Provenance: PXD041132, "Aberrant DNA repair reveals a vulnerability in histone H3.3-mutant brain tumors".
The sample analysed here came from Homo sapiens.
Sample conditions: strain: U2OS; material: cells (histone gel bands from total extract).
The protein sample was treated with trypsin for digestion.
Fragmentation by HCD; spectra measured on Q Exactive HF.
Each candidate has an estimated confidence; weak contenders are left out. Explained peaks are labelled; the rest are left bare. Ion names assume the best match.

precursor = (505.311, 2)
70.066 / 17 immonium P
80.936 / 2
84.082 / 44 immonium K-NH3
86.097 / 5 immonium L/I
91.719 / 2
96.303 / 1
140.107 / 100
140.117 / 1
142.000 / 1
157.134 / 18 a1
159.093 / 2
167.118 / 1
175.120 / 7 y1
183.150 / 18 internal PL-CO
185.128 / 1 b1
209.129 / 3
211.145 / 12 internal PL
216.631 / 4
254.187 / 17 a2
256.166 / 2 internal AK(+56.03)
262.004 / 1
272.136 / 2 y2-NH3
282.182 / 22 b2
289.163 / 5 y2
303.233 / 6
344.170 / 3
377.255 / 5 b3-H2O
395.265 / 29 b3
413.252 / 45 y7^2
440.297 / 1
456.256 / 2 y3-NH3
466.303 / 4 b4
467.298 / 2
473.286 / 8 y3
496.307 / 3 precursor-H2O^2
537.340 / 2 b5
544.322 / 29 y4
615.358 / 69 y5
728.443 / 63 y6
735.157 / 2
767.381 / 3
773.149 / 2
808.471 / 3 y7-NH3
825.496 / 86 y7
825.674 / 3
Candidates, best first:
* (+56.03)-KPLAAK(+56.03)NR, 0.45
* K(+56.03)PLAAK(+56.03)NR, 0.45
Too few site-determining ions to place the modification firmly.